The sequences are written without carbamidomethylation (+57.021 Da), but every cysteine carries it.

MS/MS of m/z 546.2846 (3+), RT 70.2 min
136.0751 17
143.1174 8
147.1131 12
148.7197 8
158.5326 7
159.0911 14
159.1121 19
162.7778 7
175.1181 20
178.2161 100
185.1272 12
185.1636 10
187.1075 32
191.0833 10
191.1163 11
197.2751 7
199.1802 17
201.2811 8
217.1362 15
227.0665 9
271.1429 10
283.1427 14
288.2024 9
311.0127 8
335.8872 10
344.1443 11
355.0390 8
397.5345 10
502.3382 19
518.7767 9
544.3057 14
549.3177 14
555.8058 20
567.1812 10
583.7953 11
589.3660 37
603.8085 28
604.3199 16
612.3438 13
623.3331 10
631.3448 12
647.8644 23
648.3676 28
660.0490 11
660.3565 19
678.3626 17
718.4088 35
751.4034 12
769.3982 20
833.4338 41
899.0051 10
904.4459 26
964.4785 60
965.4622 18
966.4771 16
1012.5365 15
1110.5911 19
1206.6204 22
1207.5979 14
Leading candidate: VSMLK(gg)MDESTLLR [99%]
Modified residues: a diglycine remnant of ubiquitin on K5; Error: -0.3 ppm; Intensity explained: 35%; Bonds covered: 11 of 12; Protein: TraB domain-containing protein (TRABD, Q9H4I3)
Assigned peaks:
| m/z | ion |
|---|---|
| 175.1181 | y1 |
| 288.2024 | y2 |
| 502.3382 | y4 |
| 589.3660 | y5 |
| 718.4088 | y6 |
| 833.4338 | y7 |
| 964.4785 | y8 |
| 1206.6204 | y9 |
| 603.8085 | y9(2+) |
| 660.3565 | y10(2+) |
| 769.3982 | y12(2+) |
| 187.1075 | b2 |
| 159.1121 | a2 |

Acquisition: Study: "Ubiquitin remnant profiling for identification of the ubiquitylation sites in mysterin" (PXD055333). Origin (species): Homo sapiens. Sample conditions: strain: HEK293T; material: cells; genotype: mysterin RZ finger mutant (H4509A) overexpression; extract: K-ε-GG ubiquitin remnant peptide enrichment. Digestion was done with trypsin. Peptides were fragmented with HCD and the spectra were recorded on Orbitrap Fusion Lumos.